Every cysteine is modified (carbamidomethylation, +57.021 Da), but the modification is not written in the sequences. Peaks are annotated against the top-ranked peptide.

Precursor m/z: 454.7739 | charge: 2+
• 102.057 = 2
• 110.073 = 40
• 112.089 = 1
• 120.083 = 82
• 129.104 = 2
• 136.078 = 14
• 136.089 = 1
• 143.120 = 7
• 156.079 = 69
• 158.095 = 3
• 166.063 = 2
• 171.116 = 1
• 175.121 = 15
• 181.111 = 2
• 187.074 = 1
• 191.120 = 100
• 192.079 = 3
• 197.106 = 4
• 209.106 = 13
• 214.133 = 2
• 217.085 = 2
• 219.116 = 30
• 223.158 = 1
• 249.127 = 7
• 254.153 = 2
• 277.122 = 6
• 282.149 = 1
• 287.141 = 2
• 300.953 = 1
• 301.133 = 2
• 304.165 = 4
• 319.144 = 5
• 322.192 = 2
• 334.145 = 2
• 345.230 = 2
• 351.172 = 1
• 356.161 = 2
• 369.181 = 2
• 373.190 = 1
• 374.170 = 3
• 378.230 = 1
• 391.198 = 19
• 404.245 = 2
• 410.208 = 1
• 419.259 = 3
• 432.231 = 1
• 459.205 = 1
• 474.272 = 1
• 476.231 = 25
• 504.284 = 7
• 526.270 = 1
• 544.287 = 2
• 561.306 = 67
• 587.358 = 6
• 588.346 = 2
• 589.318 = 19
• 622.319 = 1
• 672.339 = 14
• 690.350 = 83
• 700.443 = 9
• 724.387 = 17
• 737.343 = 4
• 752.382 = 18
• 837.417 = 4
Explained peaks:
imm. E: 102.057
imm. H: 110.073
imm. R-17: 112.089
y1-17: 158.095
y1: 175.121
a2: 181.111
b2: 209.106
b3: 322.192
y3: 345.230
y7(2+): 419.259
y4: 474.272
y5: 587.358
y6: 700.443
Interpretation: AHILEGLR
Probability: 90%
Runners-up: none in contention
Elemental formula: C40H69N13O11 | Theoretical neutral mass: 907.5240 Da | Observed mass: 907.533 Da | Residues the ladder does not order: G6-L7
Probable co-eluting peptide: AFEGLSER/2 at m/z 454.73, with b2 219.116, y2 304.165, y3 391.198, y4 504.284, y5 561.306, y6 690.350, y7 837.417

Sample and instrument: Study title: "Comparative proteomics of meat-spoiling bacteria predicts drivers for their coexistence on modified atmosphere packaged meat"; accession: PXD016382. Sample details: material: bacterial cells; medium: meat simulation medium; time: exponential growth phase. Proteins were cut into peptides with trypsin. The mass spectrometer used was Q Exactive HF-X, with HCD as the fragmentation method.